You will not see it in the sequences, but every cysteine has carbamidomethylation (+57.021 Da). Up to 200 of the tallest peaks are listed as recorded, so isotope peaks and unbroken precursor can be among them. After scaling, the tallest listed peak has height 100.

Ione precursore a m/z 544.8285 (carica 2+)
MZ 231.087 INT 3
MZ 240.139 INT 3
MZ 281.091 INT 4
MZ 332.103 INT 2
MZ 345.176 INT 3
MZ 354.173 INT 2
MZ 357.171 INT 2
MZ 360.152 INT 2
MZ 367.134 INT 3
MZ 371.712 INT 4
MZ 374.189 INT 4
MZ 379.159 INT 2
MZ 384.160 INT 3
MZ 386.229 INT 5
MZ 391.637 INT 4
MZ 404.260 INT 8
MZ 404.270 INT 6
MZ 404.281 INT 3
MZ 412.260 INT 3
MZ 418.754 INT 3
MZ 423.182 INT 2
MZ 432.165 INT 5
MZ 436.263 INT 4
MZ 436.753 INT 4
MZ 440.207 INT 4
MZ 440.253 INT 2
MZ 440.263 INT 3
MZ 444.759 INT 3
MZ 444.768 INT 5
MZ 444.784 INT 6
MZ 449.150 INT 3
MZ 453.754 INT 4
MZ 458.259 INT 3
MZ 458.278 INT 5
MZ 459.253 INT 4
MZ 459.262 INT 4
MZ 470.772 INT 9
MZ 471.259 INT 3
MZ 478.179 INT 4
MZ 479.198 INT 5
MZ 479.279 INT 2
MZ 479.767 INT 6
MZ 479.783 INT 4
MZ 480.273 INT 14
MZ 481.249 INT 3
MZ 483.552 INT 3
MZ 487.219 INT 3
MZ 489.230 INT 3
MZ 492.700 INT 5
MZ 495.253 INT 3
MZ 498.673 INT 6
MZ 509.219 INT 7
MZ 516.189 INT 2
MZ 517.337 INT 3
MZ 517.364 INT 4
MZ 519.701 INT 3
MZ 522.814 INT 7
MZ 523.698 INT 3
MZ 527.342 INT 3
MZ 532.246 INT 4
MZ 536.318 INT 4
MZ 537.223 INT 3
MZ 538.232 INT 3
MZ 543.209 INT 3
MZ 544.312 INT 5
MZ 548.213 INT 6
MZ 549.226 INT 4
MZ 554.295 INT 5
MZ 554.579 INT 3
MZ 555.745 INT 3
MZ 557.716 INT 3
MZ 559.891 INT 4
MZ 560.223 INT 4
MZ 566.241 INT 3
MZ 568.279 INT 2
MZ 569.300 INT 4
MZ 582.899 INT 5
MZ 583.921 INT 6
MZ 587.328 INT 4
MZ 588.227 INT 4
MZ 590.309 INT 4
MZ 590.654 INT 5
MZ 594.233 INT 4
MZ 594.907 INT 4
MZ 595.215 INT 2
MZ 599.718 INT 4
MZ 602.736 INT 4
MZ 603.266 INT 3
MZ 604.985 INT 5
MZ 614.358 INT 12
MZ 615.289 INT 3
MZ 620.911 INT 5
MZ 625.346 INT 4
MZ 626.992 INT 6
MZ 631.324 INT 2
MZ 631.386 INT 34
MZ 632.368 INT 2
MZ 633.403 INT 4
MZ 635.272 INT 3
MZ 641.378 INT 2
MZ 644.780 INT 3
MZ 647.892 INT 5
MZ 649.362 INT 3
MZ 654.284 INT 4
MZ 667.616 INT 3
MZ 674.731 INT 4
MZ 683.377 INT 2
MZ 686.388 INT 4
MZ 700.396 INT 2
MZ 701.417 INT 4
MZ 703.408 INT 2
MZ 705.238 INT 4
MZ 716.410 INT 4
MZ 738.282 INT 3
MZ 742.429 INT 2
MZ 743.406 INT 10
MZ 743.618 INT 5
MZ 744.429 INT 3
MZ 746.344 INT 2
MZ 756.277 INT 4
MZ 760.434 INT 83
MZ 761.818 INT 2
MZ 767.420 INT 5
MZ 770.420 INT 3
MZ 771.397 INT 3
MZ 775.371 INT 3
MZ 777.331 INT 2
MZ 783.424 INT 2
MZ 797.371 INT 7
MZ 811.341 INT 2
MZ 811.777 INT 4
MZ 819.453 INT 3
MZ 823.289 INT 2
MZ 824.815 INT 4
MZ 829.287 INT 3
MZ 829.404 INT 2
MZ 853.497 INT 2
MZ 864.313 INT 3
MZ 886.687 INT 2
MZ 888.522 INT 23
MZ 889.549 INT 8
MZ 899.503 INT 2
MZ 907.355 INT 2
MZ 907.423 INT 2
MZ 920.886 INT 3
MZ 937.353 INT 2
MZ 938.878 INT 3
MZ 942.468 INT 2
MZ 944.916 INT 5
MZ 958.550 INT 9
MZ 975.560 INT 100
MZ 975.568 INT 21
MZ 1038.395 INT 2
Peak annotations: 404.26 = y3, 517.34 = y4, 631.39 = y5, 760.43 = y6, 888.52 = y7, 444.77 = y7++, 975.56 = y8, 458.26 = b4, 614.36 = y5-NH3, 742.43 = y6-H2O, 743.41 = y6-NH3, 371.71 = y6-H2O++, 958.55 = y8-NH3, 479.28 = y8-H2O++, 479.77 = y8-NH3++, 440.25 = b4-H2O, 554.30 = b5-H2O, 536.32 = precursor-NH3++, 345.18 = internal SKE
Leading candidate: ISKENLKTR, very strong, 98%
PTMs: none
Chemical formula: C46H85N15O15
Calculated monoisotopic mass: 1087.6350 Da
Matched intensity: 38%
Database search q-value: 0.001
Residues whose order the peaks leave open: K7-R9

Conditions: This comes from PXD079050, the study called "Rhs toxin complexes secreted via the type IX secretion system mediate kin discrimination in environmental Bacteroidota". Organism(s): Chryseobacterium nematophagum. Sample conditions: material: culture supernatant (secreted proteins); genotype: wild type; time: overnight culture; extract: TCA precipitation. Protein cleavage by trypsin. Acquisition was done on timsTOF HT.